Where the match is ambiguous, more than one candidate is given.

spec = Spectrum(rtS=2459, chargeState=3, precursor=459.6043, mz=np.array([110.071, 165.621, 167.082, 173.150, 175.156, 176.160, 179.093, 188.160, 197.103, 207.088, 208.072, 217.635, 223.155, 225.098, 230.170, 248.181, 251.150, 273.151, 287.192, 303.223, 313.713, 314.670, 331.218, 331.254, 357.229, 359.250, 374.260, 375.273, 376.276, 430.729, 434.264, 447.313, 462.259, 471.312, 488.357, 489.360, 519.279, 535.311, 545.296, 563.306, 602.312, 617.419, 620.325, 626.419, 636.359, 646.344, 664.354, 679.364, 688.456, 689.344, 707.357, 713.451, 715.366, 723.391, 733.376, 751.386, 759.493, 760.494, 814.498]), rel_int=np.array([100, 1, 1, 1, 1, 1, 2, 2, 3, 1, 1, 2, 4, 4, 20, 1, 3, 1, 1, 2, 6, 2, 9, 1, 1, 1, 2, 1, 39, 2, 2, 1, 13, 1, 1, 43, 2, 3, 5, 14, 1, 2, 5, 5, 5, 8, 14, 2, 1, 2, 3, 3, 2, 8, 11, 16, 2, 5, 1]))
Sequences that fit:
* [TMT6plex]-TMTTSHLK[TMT6plex] | very strong
Molecular formula: C54[13C]8H107N13[15N]2O17S; Explained intensity: 86%; Backbone bonds with an ion: 7 of 7; From protein: Dr1-associated corepressor (DRAP1, Q14919); Measured neutral mass: 1375.791 Da; Order taken from the database: none
Fragment ions:
110.071: H immonium
197.103: int SH-CO
207.088: int SH-H2O
223.155: int HL-CO
225.098: int SH
230.170: tag ion
251.150: int HL
303.223: a1+
313.713: y3++
331.218: b1+
357.229: y4++
359.250: y1-NH3+
376.276: y1+
434.264: a2+
462.259: b2+
489.360: y2+
535.311: a3+
545.296: b3-H2O+
563.306: b3+
626.419: y3+
636.359: a4+
646.344: b4-H2O+
664.354: b4+
713.451: y4+
723.391: a5+
733.376: b5-H2O+
751.386: b5+
814.498: y5+

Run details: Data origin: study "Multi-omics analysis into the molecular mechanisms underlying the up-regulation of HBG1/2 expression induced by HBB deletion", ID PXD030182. Material from Homo sapiens was analysed. Experimental condition: strain: HUDEP2; material: cells; mixed conditions: wild type and HBB knockout. The digestion used trypsin. Precursors were fragmented using HCD; instrument: LTQ Orbitrap.